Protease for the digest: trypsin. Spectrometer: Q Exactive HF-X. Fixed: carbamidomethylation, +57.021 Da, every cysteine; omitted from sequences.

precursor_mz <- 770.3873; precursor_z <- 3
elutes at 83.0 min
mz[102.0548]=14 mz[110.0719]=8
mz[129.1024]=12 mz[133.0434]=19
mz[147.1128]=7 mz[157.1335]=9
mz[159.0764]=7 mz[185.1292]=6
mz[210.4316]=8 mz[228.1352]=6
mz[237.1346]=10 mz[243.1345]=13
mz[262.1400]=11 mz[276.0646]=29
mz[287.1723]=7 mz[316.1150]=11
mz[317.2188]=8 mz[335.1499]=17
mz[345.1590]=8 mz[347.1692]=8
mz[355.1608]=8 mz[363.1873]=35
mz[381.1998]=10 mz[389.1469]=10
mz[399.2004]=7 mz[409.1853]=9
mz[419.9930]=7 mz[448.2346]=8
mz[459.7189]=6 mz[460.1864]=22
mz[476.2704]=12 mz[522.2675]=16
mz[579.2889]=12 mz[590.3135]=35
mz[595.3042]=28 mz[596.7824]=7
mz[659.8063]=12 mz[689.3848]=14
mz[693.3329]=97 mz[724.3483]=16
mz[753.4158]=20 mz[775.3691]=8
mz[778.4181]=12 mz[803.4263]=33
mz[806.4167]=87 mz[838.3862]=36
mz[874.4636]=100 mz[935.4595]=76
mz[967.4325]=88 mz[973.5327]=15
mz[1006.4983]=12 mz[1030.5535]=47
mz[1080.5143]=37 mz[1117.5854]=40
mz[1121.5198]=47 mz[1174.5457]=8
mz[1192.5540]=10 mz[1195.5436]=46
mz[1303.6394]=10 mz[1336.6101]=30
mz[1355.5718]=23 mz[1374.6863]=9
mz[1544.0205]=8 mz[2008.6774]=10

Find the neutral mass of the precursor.
2308.140 Da; that is (m/z − 1.00728) times 3.

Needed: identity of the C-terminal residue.
K (lysine).

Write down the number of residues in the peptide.
Peptide length = 23 residues.

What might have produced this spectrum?
HVGDLGNIEADASGVANVNITDK
Estimated probability: 0.99

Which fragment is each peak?
immonium E 102.05
immonium H 110.07
y1-18 129.10
y1 147.11
internal AS 159.08
internal NI 228.14
b2 237.13
internal IE 243.13
y2 262.14
internal EAD 316.12
b7^2 347.17
y3 363.19
internal ANVN 399.20
b4 409.19
b9-17^2 459.72
y4 476.27
b5 522.27
b6 579.29
y5 590.31
b12^2 596.78
b14-18^2 659.81
y6 689.38
b7 693.33
a8 778.42
y7 803.43
b8 806.42
y8 874.46
b9 935.46
y9 973.53
b10 1006.50
y10 1030.55
y11 1117.59
b11 1121.52
b12-18 1174.55
b12 1192.55
y13 1303.64
b14 1336.61
y14 1374.69

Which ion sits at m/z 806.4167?
What appears at m/z 806.4167 is b8, namely the first 8 residues (HVGDLGNI), charge 1+.

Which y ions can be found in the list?
y1, y2, y3, y4, y5, y6, y7, y8, y9, y10, y11, y13 and y14.